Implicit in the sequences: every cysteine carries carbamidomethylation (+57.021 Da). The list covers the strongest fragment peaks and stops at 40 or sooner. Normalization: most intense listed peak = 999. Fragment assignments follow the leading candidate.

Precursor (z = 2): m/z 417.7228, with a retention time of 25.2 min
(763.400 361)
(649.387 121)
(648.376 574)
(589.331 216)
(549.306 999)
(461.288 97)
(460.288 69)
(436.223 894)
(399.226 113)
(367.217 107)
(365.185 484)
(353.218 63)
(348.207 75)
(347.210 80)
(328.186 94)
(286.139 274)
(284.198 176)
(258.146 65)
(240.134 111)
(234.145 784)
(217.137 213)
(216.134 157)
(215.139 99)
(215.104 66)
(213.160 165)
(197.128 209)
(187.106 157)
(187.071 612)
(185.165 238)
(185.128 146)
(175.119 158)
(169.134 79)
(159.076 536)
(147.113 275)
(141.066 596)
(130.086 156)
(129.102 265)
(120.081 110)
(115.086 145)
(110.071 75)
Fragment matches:
  147.113 y1
  234.145 y2
  365.185 y3
  436.223 y4
  549.306 y5
  648.376 y6
  763.400 y7
  187.071 b2
  286.139 b3
  399.226 b4
  129.102 y1-H2O
  130.086 y1-NH3
  216.134 y2-H2O
  159.076 a2
  258.146 a3
  185.128 int. LA
  185.165 int. VL-CO
  187.106 int. DV-CO
  213.160 int. VL
  215.104 int. DV
  284.198 int. VLA
  328.186 int. DVL
Likeliest peptide: ADVLAMSK (almost certain, 99%)
Modifications: none
Molecular formula: C35H63N9O12S
Calculated monoisotopic mass: 833.4317 Da
Error: -0.8 ppm
Share of listed intensity explained: 74%
Bonds covered: 7 of 7
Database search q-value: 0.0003
Protein: Cytochrome b-c1 complex subunit Rieske, mitochondrial (Uqcrfs1, Q9CR68)
Cleavage: one end was not made by the enzyme

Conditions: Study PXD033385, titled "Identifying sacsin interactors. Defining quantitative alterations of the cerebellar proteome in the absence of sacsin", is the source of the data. The study covers Homo sapiens and Mus musculus. Sample conditions: strain: C57BL/6; material: cerebellum; genotype: Sacs knockout; extract: whole tissue lysate (8 M urea); method: Orbitrap Exploris 480. The protease here was trypsin. The spectra were recorded with HCD fragmentation.